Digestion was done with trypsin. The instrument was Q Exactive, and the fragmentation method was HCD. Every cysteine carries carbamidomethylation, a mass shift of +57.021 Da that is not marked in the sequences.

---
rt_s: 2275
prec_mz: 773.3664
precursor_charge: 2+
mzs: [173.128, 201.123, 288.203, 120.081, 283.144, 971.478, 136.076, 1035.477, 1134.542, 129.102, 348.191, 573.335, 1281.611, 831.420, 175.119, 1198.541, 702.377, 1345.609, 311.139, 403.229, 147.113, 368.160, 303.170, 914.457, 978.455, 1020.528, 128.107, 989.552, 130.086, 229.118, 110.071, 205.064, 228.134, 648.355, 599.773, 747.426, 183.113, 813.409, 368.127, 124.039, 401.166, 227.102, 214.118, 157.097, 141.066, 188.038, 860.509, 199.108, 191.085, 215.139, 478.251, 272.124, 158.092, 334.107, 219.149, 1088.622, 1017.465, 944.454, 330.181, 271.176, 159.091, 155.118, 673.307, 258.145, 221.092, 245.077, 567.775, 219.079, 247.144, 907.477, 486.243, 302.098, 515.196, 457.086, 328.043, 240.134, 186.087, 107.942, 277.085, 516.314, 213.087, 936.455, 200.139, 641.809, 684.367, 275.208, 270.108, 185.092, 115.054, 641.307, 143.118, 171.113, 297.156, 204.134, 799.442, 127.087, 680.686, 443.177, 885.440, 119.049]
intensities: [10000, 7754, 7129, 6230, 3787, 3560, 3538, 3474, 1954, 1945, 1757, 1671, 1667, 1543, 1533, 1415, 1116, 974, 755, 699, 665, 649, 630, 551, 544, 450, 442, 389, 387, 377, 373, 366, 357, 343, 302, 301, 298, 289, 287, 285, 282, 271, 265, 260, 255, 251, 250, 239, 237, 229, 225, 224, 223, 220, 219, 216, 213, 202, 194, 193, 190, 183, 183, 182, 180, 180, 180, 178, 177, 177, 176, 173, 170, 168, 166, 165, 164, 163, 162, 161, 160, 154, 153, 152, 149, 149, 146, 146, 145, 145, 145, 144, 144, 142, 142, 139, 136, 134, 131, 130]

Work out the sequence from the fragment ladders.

The precursor m/z of 773.3664 at charge 2+ translates to a neutral mass of 1544.718 Da.

The y ions, taken from the C-terminus, build up from water plus a proton (19.018):
y1 175.119: +156.101 = R
y2 288.203: +113.084 = L/I
y3 403.229: +115.026 = D
y4 516.314: +113.085 = L/I
y5 573.335: +57.021 = G
y6 702.377: +129.042 = E
y7 831.420: +129.043 = E
y8 978.455: +147.035 = M(+15.99)
y9 1035.477: +57.022 = G
y10 1198.541: +163.064 = Y
y11 1345.609: +147.068 = F
Interval from the last y ion to the full peptide (MH+): 200.12 = perhaps L/I + S, or T + V (order unknown)

b-ion ladder, read starting at the N-terminus, from a single proton (1.007):
b2 201.123: +200.116 = perhaps L/I + S, or T + V (order unknown)
b3 348.191: +147.068 = F

Result: [200.116]FYGM[Oxidation]EEGLDLR, incomplete where a mass is shown. Leu and Ile weigh the same, so both are written L.

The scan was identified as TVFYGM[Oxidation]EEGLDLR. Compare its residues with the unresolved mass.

Gap 200.116 -> TV (200.116)
Whole peptide: calculated 1544.718 Da, measured 1544.718.

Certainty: 99%
Explained peaks: F immonium 120.081; Y immonium 136.076; int GL-CO 143.118; y1-NH3 158.092; int GL 171.113; a2 173.128; y1 175.119; b2-H2O 183.113; b2 201.123; int GM[Oxidation] 205.064; int VF-CO 219.149; int YG 221.092; int LD 229.118; int VF 247.144; y2-NH3 271.176; int M[Oxidation]E 277.085; int FY-CO 283.144; y2 288.203; int FY 311.139; b3-H2O 330.181; int GM[Oxidation]E 334.107; b3 348.191; int YGM[Oxidation] 368.127; int FYG 368.160; y3 403.229; int FYGM[Oxidation] 515.196; y4 516.314; y10-CH4SO²⁺ 567.775; y5 573.335; y10²⁺ 599.773; y11-CH4SO²⁺ 641.307; y11-CH4SO²⁺ iso1 641.809; y11²⁺ 673.307; y6-H2O 684.367; y6 702.377; y7-H2O 813.409; y7 831.420; y8-CH4SO 914.457; y9-CH4SO 971.478; y8 978.455; y9-H2O 1017.465; y9 1035.477; y10-CH4SO 1134.542; y10 1198.541; y11-CH4SO 1281.611; y11 1345.609